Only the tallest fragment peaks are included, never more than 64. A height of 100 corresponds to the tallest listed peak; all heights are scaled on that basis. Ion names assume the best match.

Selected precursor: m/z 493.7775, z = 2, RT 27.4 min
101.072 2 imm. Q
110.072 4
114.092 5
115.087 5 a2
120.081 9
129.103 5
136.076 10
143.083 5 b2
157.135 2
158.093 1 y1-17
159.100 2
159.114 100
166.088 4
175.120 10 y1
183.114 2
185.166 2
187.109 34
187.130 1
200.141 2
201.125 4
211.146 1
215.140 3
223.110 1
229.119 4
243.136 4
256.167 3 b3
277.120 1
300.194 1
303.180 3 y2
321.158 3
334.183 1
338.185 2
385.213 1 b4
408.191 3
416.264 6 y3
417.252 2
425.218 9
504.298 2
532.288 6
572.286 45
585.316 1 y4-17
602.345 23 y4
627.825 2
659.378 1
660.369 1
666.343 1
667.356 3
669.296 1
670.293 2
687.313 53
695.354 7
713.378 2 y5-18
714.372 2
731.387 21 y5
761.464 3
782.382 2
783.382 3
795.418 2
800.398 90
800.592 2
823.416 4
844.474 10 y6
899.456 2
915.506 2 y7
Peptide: AALEWLQR (very strong, 99%)
Mods: none
Chemical formula: C45H71N13O12
Precursor error: +6.0 ppm
Backbone bonds with an ion: 7 of 7
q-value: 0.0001
From protein: Alpha,alpha-trehalose-phosphate synthase [UDP-forming] A (DEACI_1038, A0A8S0Y270)
Location: 682-689
Looks chimeric with: SVLDFSYR [z=2] - b2 187.109, b3 300.194, y2 338.185, y3 425.218, y4 572.286, y5 687.313, y6 800.398

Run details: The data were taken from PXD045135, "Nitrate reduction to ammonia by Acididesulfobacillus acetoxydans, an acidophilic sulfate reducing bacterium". Sampled organism(s): Acididesulfobacillus acetoxydans. The sample: strain: DSM 29876; material: cells; medium: anoxic basal medium with glycerol and yeast extract; time: mid-exponential phase; treatment: sulfate as electron acceptor (20 mM sulfate). Proteolysis was carried out with trypsin. Instrument: Orbitrap Exploris 480; fragmentation: HCD.